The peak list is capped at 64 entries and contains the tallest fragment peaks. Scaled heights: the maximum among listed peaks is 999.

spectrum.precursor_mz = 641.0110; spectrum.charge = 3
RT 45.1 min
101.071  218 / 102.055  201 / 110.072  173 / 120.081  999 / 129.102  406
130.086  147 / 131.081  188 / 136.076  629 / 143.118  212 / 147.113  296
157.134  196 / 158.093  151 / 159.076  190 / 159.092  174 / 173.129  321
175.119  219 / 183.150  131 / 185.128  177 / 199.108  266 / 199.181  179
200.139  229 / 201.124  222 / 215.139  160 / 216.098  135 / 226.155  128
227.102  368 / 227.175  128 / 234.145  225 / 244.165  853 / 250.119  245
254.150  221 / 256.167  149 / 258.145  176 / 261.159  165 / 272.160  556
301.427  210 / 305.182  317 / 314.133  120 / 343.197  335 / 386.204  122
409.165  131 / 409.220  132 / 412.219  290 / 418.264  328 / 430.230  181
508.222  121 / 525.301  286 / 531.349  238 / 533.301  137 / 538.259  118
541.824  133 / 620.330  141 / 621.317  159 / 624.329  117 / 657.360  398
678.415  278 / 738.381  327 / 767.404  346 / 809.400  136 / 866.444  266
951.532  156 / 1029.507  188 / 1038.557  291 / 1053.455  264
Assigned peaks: y1 +K 147.113; y2 +S 234.145; y3 +A 305.182; y4 +I 418.264; y5 +I 531.349; y6 +F 678.415; y8 +C(+57.02)L 951.532; y9 +S 1038.557; b1 +(+57.02)-T 159.076; b2 +L 272.160; b3 +A 343.197; b4 +S 430.230; b6 +LN 657.360; y1-18 129.102; y1-17 130.086; y4-17^2 201.124; b2-18 254.150; b4-18 412.219; b5-18 525.301; a1 131.081; a2 244.165; int. LA-28 157.134; int. LA 185.128; int. PE-28 199.108; int. II-28 199.181; int. PE 227.102; int. II 227.175; int. LF 261.159; int. PES 314.133; int. ASLN 386.204; int. SC(+57.02)LF 508.222; immonium E 102.055; immonium F 120.081
Rank 1: (+57.02)-TLASLNPESC(+57.02)LFIIASK
Conf.: probable
Modifications: carbamidomethylation on the N-terminus and carbamidomethylation on C10
Precursor error: +4.4 ppm
Matched intensity: 60%
Cleavages seen: 13 of 16
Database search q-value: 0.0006
Measured neutral mass: 1920.011 Da
Residues whose order the peaks leave open: L5-N6, P7-E8, C10-L11

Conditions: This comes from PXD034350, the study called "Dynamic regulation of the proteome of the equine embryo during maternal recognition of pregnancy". The sample comes from Equus caballus. Recorded for this sample: material: embryo (conceptus). Cleavage enzyme: trypsin. Acquired on Q Exactive HF with HCD.